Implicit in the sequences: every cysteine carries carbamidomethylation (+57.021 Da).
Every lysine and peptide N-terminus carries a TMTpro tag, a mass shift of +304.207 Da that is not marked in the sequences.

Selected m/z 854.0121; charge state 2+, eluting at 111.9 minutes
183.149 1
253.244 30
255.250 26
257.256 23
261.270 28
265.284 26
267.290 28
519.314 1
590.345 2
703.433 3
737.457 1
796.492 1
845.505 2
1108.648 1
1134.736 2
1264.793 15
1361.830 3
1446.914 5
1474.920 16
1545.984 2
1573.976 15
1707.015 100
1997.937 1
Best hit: DVAIKEPLVD
Estimated probability: 99%
Elemental formula: C65[13C]14H133N13[15N]4O23
Precursor mass error: -0.9 ppm
Backbone bonds with an ion: 7 of 9
Species: Cricetulus griseus
Residues the ladder does not order: D1-V2, K5-E6
Fragment assignments:
- 519.314: b2
- 590.345: b3
- 703.433: b4
- 1264.793: b6
- 1361.830: b7
- 1474.920: b8
- 1573.976: b9
- 1446.914: a8
- 1545.984: a9
- 845.505: p-17^2+
- 1707.015: p

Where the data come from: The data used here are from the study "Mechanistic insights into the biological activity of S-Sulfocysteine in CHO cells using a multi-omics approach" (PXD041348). Source species: Cricetulus griseus. Sample conditions: run type: fraction series; strain: CHO-K1 GS; material: cells; extract: tryptic peptides, high pH reversed-phase fraction; fraction: fraction 2. Proteins were digested with trypsin. Source instrument: timsTOF Pro.